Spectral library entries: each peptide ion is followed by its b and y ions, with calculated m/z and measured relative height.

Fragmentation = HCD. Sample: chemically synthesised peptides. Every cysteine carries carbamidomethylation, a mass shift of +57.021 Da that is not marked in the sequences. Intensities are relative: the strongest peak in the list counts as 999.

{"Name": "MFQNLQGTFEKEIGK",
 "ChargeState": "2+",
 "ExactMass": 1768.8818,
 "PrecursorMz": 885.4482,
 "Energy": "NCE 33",
 "mzs": [147.1128,204.1343,279.1162,317.2183,407.1747,446.2609,521.2177,574.3559,634.3018,682.3644,703.3985,727.3427,746.3937,762.3604,819.9279,850.4669,951.5146,1008.5360,1136.5946,1249.6787,1363.7216,1453.6780,1491.7802,1566.7621],
 "intensities": [340,999,450,480,460,330,400,440,420,70,210,50,70,70,100,220,200,949,400,360,410,130,90,60],
 "ion": ["y1","y2","b2","y3","b3","y4","b4","y5","b5","y12^2","y6","b12^2","y13^2","b6","y14^2","y7","y8","y9","y10","y11","y12","b12","y13","b13"]}

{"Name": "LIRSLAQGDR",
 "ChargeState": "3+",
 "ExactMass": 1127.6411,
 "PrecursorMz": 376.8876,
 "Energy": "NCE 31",
 "mzs": [175.1190,227.1754,235.6579,238.1166,290.1459,292.2000,347.1674,383.2765,451.7438,470.3085,475.2259,508.2858,546.2631,583.3926,654.4297,746.3792],
 "intensities": [999,40,30,50,110,20,849,120,430,290,669,719,220,450,330,50],
 "ion": ["y1","b2","b4^2","y4^2","y2","b5^2","y3","b3","y8^2","b4","y4","y9^2","y5","b5","b6","y7"]}

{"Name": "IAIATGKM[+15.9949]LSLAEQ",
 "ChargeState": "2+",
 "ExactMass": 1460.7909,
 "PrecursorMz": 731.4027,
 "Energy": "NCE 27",
 "mzs": [147.0764,185.1284,276.1190,298.2125,347.1561,369.2496,401.7282,458.2702,460.2402,470.2973,501.7863,527.3188,547.2722,558.3283,593.8469,639.3421,655.4138,658.3682,660.3563,802.4492,807.3917,915.5332,935.4866,992.5081,1002.5652,1093.5558,1115.6493,1164.5929,1186.6864,1277.6770,1315.7290,1348.7141],
 "intensities": [999,719,350,460,250,240,30,40,80,100,280,20,110,140,240,20,70,140,70,100,20,250,40,190,420,280,340,280,360,70,300,30],
 "ion": ["y1","b2","y2","b3","y3","b4","b8^2","b9^2","y4","b5","b10^2","b6","y5","b11^2","b12^2","y12^2","b7","b13^2","y6","b8","y7","b9","y8","y9","b10","y10","b11","y11","b12","y12","b13","y13"]}

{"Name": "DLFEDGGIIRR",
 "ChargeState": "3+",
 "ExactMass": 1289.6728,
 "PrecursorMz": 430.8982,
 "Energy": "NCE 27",
 "mzs": [175.1190,229.1183,336.2192,393.7327,458.2540,531.7881],
 "intensities": [20,70,170,140,280,999],
 "ion": ["y1","b2","y6^2","y7^2","y8^2","y9^2"]}

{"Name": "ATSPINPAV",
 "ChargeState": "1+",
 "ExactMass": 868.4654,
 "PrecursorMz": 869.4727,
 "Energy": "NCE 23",
 "mzs": [286.1761,357.1768,400.2191,470.2609,584.3038,610.3559,681.3566,697.3879,752.3937],
 "intensities": [180,20,360,80,999,689,100,270,280],
 "ion": ["y3","b4","y4","b5","b6","y6","b7","y7","b8"]}